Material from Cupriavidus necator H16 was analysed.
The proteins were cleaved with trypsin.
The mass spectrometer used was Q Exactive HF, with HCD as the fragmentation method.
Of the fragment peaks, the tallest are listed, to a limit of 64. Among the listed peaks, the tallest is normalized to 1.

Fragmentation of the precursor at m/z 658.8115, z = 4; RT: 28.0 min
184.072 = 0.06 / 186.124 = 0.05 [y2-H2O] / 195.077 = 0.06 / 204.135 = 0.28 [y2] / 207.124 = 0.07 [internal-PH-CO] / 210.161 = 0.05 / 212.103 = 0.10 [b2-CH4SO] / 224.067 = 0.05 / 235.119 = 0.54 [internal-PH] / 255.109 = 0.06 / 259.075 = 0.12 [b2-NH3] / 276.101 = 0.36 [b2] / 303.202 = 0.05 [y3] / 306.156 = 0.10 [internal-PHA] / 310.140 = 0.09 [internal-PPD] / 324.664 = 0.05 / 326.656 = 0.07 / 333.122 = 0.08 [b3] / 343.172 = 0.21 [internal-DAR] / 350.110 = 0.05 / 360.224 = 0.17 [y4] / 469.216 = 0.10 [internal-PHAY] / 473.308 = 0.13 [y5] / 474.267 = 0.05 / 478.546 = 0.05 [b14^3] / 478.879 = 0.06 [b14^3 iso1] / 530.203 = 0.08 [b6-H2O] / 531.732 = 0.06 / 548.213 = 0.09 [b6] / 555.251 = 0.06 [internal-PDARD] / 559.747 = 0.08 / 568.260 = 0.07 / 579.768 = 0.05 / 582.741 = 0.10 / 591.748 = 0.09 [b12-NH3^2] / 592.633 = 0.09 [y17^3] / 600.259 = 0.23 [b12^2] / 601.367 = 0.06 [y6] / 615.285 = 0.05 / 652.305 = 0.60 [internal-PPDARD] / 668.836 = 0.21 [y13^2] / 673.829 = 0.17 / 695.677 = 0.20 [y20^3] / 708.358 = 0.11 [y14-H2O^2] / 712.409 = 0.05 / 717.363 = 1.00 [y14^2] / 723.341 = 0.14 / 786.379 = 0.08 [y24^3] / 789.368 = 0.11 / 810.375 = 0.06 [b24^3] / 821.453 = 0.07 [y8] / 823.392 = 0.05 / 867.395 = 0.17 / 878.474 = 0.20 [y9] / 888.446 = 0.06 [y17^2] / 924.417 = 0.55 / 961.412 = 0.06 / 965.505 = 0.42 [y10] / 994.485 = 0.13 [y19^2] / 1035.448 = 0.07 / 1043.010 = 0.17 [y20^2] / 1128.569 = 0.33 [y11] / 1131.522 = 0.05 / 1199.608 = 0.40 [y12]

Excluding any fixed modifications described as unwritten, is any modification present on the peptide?
Yes, this peptide has oxidation on M1.

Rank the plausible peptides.
1) M[+15.9949]QGGSAPPDARDPHAYSGGYQLGVGK (0.99)